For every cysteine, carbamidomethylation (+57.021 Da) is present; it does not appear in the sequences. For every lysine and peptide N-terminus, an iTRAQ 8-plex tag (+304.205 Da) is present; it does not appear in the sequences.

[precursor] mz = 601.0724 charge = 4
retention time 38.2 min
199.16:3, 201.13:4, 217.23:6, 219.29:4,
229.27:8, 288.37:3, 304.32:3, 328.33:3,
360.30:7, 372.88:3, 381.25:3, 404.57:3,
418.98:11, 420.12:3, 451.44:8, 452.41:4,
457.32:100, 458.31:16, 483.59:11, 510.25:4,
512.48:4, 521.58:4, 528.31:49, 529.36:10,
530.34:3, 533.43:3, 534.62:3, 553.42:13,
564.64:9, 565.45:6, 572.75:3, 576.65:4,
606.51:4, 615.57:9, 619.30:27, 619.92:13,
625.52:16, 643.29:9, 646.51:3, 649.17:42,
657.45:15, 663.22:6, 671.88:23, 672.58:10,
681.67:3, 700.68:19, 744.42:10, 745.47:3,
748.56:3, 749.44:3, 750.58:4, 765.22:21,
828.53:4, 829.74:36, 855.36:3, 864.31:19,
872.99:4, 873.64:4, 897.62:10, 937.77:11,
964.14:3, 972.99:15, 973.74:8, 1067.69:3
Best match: KVEYTLGEESEAPGQR
Match confidence: secure
Modified residues: only the fixed ones | Formula: C90[13C]14H169N27[15N]2O35 | Calculated monoisotopic mass: 2400.2746 Da | Intensity explained: 59% | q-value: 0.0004 | Measured neutral mass: 2400.260 Da
Explained peaks:
- y3, 360.30
- y4, 457.32
- y4²⁺, 229.27
- y5, 528.31
- y6, 657.45
- y7, 744.42
- y7²⁺, 372.88
- b2²⁺, 418.98
- b3²⁺, 483.59
- b5²⁺, 615.57
- b6²⁺, 671.88
- b7²⁺, 700.68
- b8²⁺, 765.22
- b9²⁺, 829.74
- b10²⁺, 872.99
- b12²⁺, 972.99
- b10-H2O²⁺, 864.31
- b11²⁺ or a3, 937.77
- y4 13C, 458.31
- y5 13C, 529.36
- y7 13C, 745.47

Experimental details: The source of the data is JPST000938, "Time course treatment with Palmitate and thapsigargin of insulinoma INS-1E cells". The specimen is from Rattus rattus. Sample conditions: material: INS-1E insulinoma cells; strain: INS-1E. Enzyme used for proteolysis: trypsin. The measurements used LTQ Orbitrap Velos as the mass spectrometer and CID for fragmentation. Fragment m/z values are accurate only to about 0.5.